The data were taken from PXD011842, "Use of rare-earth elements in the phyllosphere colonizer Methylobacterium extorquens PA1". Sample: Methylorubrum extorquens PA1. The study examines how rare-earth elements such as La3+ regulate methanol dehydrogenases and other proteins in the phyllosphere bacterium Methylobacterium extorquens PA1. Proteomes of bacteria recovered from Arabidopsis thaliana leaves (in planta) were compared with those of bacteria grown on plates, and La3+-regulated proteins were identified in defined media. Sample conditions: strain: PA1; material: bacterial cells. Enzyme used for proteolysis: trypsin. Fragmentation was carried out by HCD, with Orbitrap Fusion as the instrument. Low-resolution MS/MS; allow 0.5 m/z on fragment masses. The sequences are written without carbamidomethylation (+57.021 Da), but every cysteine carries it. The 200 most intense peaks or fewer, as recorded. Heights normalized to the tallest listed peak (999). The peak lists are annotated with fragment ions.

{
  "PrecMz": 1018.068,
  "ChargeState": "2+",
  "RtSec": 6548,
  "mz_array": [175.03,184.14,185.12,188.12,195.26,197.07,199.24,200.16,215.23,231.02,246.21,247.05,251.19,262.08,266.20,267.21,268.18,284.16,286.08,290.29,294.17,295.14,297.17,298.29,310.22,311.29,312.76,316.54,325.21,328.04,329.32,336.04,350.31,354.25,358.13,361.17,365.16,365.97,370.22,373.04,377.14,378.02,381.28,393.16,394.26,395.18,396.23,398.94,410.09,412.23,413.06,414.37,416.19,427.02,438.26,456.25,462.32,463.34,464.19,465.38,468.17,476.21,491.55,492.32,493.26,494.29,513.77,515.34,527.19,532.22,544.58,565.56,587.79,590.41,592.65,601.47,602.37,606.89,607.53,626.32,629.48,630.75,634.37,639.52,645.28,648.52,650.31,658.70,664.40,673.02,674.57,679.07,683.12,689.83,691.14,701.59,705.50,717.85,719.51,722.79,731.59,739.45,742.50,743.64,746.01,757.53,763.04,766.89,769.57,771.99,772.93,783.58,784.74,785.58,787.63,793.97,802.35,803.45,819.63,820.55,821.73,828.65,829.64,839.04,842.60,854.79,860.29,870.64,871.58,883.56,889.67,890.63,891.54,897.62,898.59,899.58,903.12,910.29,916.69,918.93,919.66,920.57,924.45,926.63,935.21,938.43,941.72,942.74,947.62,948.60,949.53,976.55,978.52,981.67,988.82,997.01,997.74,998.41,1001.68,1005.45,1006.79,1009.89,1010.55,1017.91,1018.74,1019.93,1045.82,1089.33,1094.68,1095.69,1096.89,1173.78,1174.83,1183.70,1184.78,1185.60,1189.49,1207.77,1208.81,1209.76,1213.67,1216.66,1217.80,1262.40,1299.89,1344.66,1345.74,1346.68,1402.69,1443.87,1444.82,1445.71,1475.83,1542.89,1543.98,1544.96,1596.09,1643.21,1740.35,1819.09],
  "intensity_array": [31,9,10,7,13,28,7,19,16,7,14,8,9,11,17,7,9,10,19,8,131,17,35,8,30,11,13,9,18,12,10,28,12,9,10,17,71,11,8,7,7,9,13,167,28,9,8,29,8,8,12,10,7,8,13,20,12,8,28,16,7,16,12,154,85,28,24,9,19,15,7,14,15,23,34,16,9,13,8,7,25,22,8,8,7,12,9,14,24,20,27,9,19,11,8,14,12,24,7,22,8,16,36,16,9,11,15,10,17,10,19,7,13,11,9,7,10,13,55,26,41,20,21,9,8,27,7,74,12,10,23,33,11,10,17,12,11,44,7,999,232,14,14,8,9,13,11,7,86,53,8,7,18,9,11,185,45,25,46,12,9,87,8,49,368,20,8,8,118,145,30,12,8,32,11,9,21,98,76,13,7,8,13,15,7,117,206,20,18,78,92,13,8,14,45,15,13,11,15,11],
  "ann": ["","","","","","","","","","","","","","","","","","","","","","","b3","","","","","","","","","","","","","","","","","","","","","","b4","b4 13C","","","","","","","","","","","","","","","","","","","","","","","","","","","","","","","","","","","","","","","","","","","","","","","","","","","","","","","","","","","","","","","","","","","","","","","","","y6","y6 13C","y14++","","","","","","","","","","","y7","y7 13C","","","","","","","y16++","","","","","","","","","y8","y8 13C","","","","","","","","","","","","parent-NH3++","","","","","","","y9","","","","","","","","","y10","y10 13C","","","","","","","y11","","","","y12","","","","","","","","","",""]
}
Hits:
* [+43.0058]-GVPPVVVHLFGAPFITWR	90%
Modifications: carbamylation on the N-terminus | Share of listed intensity explained: 31% | Bonds covered: 10 of 17 | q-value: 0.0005